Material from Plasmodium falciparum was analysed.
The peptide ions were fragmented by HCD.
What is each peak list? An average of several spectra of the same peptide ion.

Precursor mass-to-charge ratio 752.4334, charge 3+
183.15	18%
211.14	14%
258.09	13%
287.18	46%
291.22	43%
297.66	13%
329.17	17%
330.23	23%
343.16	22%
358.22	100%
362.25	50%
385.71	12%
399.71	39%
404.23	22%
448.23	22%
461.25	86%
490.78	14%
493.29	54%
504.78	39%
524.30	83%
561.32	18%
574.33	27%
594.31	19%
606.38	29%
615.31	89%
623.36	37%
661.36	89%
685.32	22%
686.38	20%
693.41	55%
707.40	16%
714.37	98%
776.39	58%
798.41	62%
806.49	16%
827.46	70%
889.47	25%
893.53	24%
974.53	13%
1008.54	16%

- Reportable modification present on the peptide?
  Yes, this peptide has an iTRAQ 4-plex tag on the N-terminus, carbamidomethylation on C5 and an iTRAQ 4-plex tag on K18.

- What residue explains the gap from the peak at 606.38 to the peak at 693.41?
  Observed 87.03, residue mass 87.03, matched to serine (S).

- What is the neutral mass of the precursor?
  In daltons, 2254.278, from (m/z − 1.00728) × 3.

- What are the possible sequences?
  (+144.10)-SVHGC(+57.02)IPLILQSLSLMAK(+144.10), 0.99

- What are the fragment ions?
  [(291.22, "y1"), (343.16, "b5(2+)"), (362.25, "y2"), (399.71, "b6(2+)"), (448.23, "b7(2+)"), (493.29, "y3"), (504.78, "b8(2+)"), (561.32, "b9(2+)"), (606.38, "y4"), (685.32, "b5"), (693.41, "y5"), (798.41, "b6"), (806.49, "y6"), (893.53, "y7"), (974.53, "b17-17(2+)"), (1008.54, "b8")]

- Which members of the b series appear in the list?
  b5, b6, b7, b8 and b9.

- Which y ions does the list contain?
  y1, y2, y3, y4, y5, y6 and y7.

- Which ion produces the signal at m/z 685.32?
  The signal at m/z 685.32 corresponds to b5, namely the first 5 residues (SVHGC), charge 1+.